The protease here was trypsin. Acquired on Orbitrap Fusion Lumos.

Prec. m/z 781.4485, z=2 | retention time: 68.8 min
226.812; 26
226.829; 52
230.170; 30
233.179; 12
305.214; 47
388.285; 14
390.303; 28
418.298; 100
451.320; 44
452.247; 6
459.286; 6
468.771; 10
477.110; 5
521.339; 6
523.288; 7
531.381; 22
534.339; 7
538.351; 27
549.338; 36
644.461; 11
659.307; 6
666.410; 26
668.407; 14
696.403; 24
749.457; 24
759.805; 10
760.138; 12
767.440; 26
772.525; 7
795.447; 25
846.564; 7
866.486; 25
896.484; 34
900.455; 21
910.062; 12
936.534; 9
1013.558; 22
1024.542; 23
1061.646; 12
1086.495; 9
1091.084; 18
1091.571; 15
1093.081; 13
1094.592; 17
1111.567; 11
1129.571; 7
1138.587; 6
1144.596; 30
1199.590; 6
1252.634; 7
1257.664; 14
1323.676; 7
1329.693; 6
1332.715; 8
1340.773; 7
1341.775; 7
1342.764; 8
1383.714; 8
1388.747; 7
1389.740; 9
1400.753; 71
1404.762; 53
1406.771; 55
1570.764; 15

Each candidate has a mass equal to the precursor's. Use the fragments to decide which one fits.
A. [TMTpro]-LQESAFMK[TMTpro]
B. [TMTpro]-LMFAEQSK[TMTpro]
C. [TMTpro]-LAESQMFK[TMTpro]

The peptide is [TMTpro]-LMFAEQSK[TMTpro] (B). Matches among the b and y ions: 4 for A, 14 for B and 4 for C.

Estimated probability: 0.99
Peak labels: y1 451.320, y2 538.351, y3 666.410, y4 795.447, y5 866.486, y6 1013.558, y7 1144.596, b1 418.298, b2 549.338, b3 696.403, b4 767.440, b5 896.484, b6 1024.542, b7 1111.567, a1 390.303, a2 521.339, a3 668.407, intact tag 305.214